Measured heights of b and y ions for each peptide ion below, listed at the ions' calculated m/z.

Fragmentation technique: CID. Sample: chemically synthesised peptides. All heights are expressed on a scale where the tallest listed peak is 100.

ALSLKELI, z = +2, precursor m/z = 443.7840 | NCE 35
132.102 (6) <y1>
185.128 (30) <b2>
245.186 (3) <y2>
272.160 (5) <b3>
351.723 (5) <y6++>
374.229 (2) <y3>
378.237 (10) <b7++>
385.245 (4) <b4>
408.265 (5) <y7++>
502.324 (8) <y4>
513.340 (2) <b5>
615.408 (8) <y5>
642.382 (4) <b6>
702.440 (100) <y6>
755.466 (47) <b7>

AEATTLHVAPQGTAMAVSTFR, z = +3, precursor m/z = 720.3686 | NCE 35
272.124 (11) <b3>
322.187 (4) <y2>
373.172 (3) <b4>
406.210 (3) <y7++>
423.235 (23) <y3>
441.729 (3) <y8++>
447.738 (4) <b9++>
474.219 (7) <b5>
492.253 (4) <y9++>
496.264 (2) <b10++>
510.267 (35) <y4>
520.763 (13) <y10++>
560.293 (7) <b11++>
584.793 (3) <y11++>
587.304 (4) <b6>
609.336 (38) <y5>
633.319 (100) <y12++>
639.328 (18) <b13++>
668.838 (31) <y13++>
674.846 (33) <b14++>
680.373 (51) <y6>
740.367 (23) <b15++>
775.885 (23) <b16++>
786.901 (3) <y15++>
811.413 (39) <y7>
823.431 (16) <b8>
825.419 (41) <b17++>
843.443 (9) <y16++>
868.935 (22) <b18++>
882.450 (16) <y8>
893.967 (6) <y17++>
894.468 (64) <b9>
919.459 (4) <b19++>
944.491 (5) <y18++>
980.009 (19) <y19++>
983.498 (8) <y9>
991.521 (2) <b10>
1040.519 (7) <y10>
1044.531 (1) <y20++>
1119.579 (3) <b11>
1168.578 (1) <y11>
1176.601 (1) <b12>
1265.631 (7) <y12>
1277.648 (2) <b13>

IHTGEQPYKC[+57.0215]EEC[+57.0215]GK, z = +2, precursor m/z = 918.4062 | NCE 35
352.198 (7) <b3>
364.165 (15) <y3>
493.208 (10) <y4>
537.223 (2) <y8++>
538.262 (11) <b5>
622.250 (8) <y5>
649.779 (9) <y10++>
666.321 (35) <b6>
714.300 (1) <y11++>
736.827 (3) <b12++>
742.811 (8) <y12++>
763.373 (3) <b7>
782.281 (33) <y6>
793.335 (100) <y13++>
816.843 (6) <b13++>
845.353 (18) <b14++>
861.864 (41) <y14++>
910.376 (19) <y7>
926.437 (7) <b8>
1054.532 (14) <b9>
1073.439 (6) <y8>
1170.492 (99) <y9>
1214.562 (1) <b10>
1298.550 (13) <y10>
1343.605 (14) <b11>
1427.593 (5) <y11>
1472.647 (19) <b12>
1484.615 (28) <y12>
1585.662 (28) <y13>
1632.678 (4) <b13>

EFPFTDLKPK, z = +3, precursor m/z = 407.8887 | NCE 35
243.176 (10) <y4++>
277.118 (16) <b2>
300.689 (5) <y5++>
351.213 (17) <y6++>
424.747 (16) <y7++>
473.274 (100) <y8++>

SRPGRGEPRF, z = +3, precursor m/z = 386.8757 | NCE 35
244.140 (7) <b2>
277.662 (7) <b5++>
306.172 (7) <b6++>
341.193 (2) <b3>
370.694 (100) <b7++>
381.206 (13) <y6++>
419.240 (51) <y3>
458.243 (56) <y8++>
497.270 (11) <b9++>
605.304 (4) <y5>

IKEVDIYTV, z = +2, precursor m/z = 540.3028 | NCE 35
219.134 (25) <y2>
242.186 (7) <b2>
371.229 (3) <b3>
382.197 (60) <y3>
431.239 (1) <b7++>
470.297 (33) <b4>
481.763 (48) <b8++>
495.281 (7) <y4>
585.324 (19) <b5>
610.308 (20) <y5>
698.408 (100) <b6>
709.377 (2) <y6>
838.419 (8) <y7>
861.472 (50) <b7>
962.519 (32) <b8>
966.514 (2) <y8>

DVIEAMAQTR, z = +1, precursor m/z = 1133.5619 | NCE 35
404.225 (1) <y3>
475.262 (2) <y4>
528.266 (5) <b5>
606.303 (1) <y5>
659.307 (6) <b6>
677.340 (43) <y6>
730.344 (10) <b7>
806.383 (2) <y7>
919.467 (4) <y8>
959.450 (2) <b9>
1018.535 (100) <y9>

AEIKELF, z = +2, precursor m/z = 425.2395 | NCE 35
166.086 (24) <y1>
201.087 (44) <b2>
279.170 (2) <y2>
286.158 (2) <b5++>
314.171 (7) <b3>
325.200 (2) <y5++>
342.700 (2) <b6++>
389.721 (3) <y6++>
408.213 (2) <y3>
536.308 (21) <y4>
571.309 (3) <b5>
649.392 (100) <y5>
684.393 (47) <b6>
778.435 (2) <y6>

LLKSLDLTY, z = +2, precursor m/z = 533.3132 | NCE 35
182.081 (37) <y1>
227.175 (20) <b2>
283.129 (37) <y2>
355.270 (5) <b3>
392.252 (2) <b7++>
396.213 (8) <y3>
420.229 (6) <y7++>
442.302 (2) <b4>
442.776 (35) <b8++>
476.771 (1) <y8++>
511.240 (26) <y4>
555.386 (32) <b5>
624.324 (2) <y5>
670.413 (16) <b6>
711.356 (13) <y6>
783.497 (45) <b7>
839.451 (74) <y7>
884.545 (100) <b8>
952.535 (4) <y8>

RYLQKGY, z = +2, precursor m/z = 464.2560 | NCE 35
182.081 (15) <y1>
239.103 (49) <y2>
320.172 (7) <b2>
345.208 (7) <b5++>
367.198 (29) <y3>
373.719 (68) <b6++>
386.205 (18) <y6++>
433.256 (50) <b3>
495.256 (2) <y4>
561.314 (100) <b4>
608.340 (2) <y5>
689.409 (99) <b5>
746.431 (6) <b6>
771.404 (4) <y6>

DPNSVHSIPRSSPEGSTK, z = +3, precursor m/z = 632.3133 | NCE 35
309.658 (5) <y6++>
392.214 (11) <y4>
396.690 (5) <y8++>
523.267 (37) <y10++>
579.809 (11) <y11++>
623.325 (37) <y12++>
691.855 (100) <y13++>
741.389 (37) <y14++>
752.363 (11) <b14++>
784.905 (84) <y15++>
824.390 (11) <b16++>
841.926 (37) <y16++>

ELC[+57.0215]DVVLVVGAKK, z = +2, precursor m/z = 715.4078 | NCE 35
243.134 (4) <b2>
275.208 (6) <y2>
346.245 (6) <y3>
403.165 (38) <b3>
456.816 (5) <y9++>
502.335 (48) <y5>
518.192 (3) <b4>
594.344 (78) <y11++>
601.403 (40) <y6>
617.260 (26) <b5>
642.355 (3) <b12++>
650.886 (20) <y12++>
813.556 (100) <y8>
829.412 (12) <b7>
912.624 (28) <y9>
928.481 (17) <b8>
1027.549 (41) <b9>
1084.571 (7) <b10>
1155.608 (5) <b11>
1187.682 (21) <y11>
1283.703 (6) <b12>
1300.766 (1) <y12>

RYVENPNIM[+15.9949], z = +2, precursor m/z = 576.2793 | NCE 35
166.053 (6) <y1>
279.137 (18) <y2>
393.180 (2) <y3>
419.240 (12) <b3>
437.214 (12) <b7++>
490.233 (91) <y4>
493.756 (48) <b8++>
548.283 (22) <b4>
604.276 (17) <y5>
662.326 (100) <b5>
733.319 (7) <y6>
759.378 (2) <b6>
832.387 (1) <y7>
873.421 (29) <b7>
986.505 (92) <b8>

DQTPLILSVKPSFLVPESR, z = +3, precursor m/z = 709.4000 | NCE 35
244.093 (7) <b2>
262.151 (2) <y2>
345.140 (5) <b3>
488.246 (12) <y4>
516.280 (8) <y9++>
580.327 (7) <y10++>
587.315 (3) <y5>
596.850 (2) <b11++>
629.861 (3) <y11++>
640.366 (1) <b12++>
668.361 (3) <b6>
673.377 (14) <y12++>
700.399 (5) <y6>
729.919 (13) <y13++>
770.443 (2) <b14++>
781.445 (5) <b7>
786.461 (5) <y14++>
819.977 (4) <b15++>
843.003 (2) <y15++>
891.530 (100) <y16++>
933.025 (7) <b17++>
934.499 (6) <y8>
942.054 (48) <y17++>
967.546 (2) <b9>
1031.552 (5) <y9>